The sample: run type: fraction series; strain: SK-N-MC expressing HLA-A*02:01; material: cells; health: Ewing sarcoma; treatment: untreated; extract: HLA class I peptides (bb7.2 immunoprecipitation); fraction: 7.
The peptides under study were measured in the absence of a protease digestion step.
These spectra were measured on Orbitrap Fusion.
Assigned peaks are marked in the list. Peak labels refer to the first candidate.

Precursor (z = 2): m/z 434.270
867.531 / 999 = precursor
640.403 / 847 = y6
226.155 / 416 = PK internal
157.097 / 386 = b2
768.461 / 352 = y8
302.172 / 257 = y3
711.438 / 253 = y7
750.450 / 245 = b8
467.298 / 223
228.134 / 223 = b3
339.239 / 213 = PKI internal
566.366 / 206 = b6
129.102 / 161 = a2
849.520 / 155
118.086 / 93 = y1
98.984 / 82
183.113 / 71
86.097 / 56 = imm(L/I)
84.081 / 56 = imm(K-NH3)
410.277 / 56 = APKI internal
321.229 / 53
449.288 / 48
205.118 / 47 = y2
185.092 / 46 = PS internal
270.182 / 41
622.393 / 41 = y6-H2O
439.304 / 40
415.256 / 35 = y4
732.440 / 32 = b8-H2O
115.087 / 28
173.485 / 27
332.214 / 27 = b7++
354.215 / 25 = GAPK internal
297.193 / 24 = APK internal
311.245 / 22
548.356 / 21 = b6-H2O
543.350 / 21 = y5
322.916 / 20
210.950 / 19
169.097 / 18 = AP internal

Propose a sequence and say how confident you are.
VGAPKIPSV - almost certain

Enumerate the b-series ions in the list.
b2, b3, b6, b7 and b8.

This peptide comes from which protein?
Peroxisomal ATPase PEX6 (PEX6, Q13608), residues 694 to 702.